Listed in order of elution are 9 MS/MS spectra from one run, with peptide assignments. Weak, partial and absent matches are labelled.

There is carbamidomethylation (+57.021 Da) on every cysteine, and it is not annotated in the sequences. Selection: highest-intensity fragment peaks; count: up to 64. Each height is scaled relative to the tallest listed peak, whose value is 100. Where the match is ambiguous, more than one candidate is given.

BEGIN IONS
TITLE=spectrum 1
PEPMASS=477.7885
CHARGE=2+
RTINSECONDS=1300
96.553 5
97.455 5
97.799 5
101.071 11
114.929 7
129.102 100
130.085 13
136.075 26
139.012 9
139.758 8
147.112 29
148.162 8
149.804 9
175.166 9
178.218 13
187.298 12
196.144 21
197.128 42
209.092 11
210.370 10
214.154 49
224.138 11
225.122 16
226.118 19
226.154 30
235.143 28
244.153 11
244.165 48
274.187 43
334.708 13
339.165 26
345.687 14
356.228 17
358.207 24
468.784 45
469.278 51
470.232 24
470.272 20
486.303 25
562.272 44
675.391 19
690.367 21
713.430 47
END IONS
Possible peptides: {"QLNLKNPK": 0.95}
Peak annotations: 147.112 -> y1, 244.165 -> y2, 358.207 -> y3, 486.303 -> y4, 713.430 -> y6, 469.278 -> b4, 129.102 -> y1-H2O, 130.085 -> y1-NH3, 226.154 -> y2-H2O, 235.143 -> y4-NH3(2+), 224.138 -> b2-H2O, 225.122 -> b2-NH3, 339.165 -> b3-NH3, 101.071 -> a1, 214.154 -> a2, 468.784 -> parent-H2O(2+), 356.228 -> NLK internal, 470.272 -> NLKN internal

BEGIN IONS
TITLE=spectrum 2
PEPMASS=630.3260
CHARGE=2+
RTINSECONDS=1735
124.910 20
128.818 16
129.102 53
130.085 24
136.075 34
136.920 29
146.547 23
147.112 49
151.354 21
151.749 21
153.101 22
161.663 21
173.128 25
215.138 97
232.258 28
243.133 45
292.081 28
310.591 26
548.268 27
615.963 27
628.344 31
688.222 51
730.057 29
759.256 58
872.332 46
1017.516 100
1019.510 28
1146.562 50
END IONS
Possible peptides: unassigned

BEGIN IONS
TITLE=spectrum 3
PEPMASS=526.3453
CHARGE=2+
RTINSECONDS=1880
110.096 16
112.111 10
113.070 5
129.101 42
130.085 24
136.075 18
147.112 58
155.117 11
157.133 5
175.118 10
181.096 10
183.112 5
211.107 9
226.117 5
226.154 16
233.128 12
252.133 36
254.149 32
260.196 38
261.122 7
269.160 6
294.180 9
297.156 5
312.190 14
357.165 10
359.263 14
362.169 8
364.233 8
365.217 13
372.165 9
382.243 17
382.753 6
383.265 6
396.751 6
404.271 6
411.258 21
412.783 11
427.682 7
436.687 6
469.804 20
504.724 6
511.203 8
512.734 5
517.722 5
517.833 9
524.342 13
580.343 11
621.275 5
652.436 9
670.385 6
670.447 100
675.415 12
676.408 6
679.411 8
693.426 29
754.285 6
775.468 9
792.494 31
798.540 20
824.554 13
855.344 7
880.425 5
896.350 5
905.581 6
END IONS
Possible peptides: {"QVPLGIAILK": 0.55, "other": 0.45}
Peak annotations: 147.112 -> y1, 260.196 -> y2, 824.554 -> y8, 412.783 -> y8(2+), 679.411 -> b7, 792.494 -> b8, 905.581 -> b9, 129.101 -> y1-H2O, 130.085 -> y1-NH3, 404.271 -> y8-NH3(2+), 211.107 -> b2-NH3, 775.468 -> b8-NH3, 517.833 -> parent-NH3(2+)

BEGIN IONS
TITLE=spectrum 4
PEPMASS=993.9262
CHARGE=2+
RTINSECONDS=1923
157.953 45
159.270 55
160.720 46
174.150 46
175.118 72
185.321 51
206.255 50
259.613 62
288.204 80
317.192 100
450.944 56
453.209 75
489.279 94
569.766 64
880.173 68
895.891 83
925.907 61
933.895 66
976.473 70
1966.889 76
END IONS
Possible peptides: no confident match

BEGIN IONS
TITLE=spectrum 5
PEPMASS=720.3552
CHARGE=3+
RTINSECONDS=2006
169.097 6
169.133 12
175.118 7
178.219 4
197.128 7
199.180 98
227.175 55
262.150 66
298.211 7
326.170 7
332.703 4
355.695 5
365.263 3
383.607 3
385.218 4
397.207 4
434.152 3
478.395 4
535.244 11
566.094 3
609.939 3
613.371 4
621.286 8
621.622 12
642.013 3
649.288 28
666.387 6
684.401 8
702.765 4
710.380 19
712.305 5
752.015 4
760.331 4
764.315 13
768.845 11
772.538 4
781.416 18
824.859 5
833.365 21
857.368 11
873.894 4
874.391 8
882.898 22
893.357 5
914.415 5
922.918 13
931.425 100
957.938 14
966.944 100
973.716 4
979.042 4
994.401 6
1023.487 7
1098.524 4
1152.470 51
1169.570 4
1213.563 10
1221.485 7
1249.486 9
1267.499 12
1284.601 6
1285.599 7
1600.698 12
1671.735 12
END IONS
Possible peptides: no reliable match

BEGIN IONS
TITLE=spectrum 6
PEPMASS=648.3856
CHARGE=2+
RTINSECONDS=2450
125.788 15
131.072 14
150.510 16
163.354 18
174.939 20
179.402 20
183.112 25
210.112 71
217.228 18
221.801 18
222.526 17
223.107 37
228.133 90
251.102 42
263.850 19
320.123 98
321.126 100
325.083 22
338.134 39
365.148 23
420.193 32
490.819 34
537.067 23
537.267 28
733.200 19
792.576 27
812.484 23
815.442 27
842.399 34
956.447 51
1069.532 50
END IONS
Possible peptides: unidentified

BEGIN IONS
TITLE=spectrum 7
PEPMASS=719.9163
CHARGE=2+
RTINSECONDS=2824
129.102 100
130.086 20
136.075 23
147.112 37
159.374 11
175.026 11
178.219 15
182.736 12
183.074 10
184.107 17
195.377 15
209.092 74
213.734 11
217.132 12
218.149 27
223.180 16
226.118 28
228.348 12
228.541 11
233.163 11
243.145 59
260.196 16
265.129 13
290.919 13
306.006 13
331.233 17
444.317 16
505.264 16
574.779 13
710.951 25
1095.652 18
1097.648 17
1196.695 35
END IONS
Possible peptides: {"NKTFLDYILLAK": 0.98}
Peak annotations: 147.112 -> y1, 218.149 -> y2, 331.233 -> y3, 444.317 -> y4, 1095.652 -> y9, 1196.695 -> y10, 243.145 -> b2, 129.102 -> y1-H2O, 130.086 -> y1-NH3, 226.118 -> b2-NH3, 505.264 -> LDYI internal, 136.075 -> imm(Y)

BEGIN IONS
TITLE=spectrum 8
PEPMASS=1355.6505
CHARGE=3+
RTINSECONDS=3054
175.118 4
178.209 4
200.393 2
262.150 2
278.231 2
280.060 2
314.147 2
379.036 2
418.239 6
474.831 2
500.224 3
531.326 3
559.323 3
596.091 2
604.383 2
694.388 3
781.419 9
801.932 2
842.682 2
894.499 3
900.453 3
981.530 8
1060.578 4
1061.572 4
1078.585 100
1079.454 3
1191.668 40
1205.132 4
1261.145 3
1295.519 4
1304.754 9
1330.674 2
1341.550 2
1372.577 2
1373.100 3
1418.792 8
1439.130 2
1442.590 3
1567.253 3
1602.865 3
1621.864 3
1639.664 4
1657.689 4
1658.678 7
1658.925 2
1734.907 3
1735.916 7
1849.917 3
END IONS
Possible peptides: unidentified

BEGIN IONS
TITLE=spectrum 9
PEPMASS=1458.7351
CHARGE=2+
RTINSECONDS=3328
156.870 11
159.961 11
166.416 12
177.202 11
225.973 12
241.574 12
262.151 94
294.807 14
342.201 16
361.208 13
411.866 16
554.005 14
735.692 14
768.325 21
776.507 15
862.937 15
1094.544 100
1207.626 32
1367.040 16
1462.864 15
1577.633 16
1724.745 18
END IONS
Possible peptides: unknown

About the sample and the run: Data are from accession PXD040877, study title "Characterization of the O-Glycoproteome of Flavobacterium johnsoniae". Organism: Flavobacterium johnsoniae UW101. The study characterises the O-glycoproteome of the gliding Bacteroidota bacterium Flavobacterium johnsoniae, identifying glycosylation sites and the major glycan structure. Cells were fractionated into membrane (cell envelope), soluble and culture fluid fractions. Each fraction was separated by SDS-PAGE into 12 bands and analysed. Recorded for this sample: strain: UW101; extract: SDS-PAGE gel bands, trypsin digest. Proteins were subjected to digestion with trypsin. The experiment used Orbitrap Fusion Lumos as its mass spectrometer.